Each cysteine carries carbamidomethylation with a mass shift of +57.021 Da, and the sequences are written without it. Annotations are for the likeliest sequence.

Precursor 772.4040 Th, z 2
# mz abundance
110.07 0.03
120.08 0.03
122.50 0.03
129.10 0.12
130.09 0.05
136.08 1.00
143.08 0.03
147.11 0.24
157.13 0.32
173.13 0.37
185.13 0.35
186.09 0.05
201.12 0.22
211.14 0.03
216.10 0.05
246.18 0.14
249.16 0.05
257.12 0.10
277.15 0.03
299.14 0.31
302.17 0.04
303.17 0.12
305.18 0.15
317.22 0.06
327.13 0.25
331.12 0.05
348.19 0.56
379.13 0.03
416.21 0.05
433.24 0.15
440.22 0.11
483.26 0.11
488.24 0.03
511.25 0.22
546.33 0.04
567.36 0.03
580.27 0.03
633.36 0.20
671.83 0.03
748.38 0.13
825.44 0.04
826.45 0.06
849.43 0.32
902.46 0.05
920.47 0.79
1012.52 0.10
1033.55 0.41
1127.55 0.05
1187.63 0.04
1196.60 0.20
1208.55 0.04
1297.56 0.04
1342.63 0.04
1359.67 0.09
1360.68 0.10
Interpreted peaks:
136.08,Imm-Y
920.47,y9
348.19,b3
1033.55,y10
185.13,b2
157.13,a2
849.43,y8
299.14,internal-YY-CO
327.13,internal-YY
147.11,y1
511.25,b4
201.12,y2-NH3
633.36,y6
1196.60,y11
433.24,y4
305.18,y3
748.38,y7
129.10,y1-H2O
440.22,internal-IYY
483.26,a4
1360.68,y12 iso1
1359.67,y12
249.16,internal-IY-CO
416.21,y4-NH3
216.10,internal-QS
902.46,y9-H2O
130.09,y1-NH3
546.33,y5
671.83,y12-NH3^2
277.15,internal-IY
Peptide call: AIYYIATDSLQSAK
How sure: 99%
Modifications: none; Mass error: +0.3 ppm; Intensity explained: 81%; Stretches of unproven order: A1-I2, S12-A13

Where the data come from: Proteins were digested with trypsin. Instrument: Q Exactive.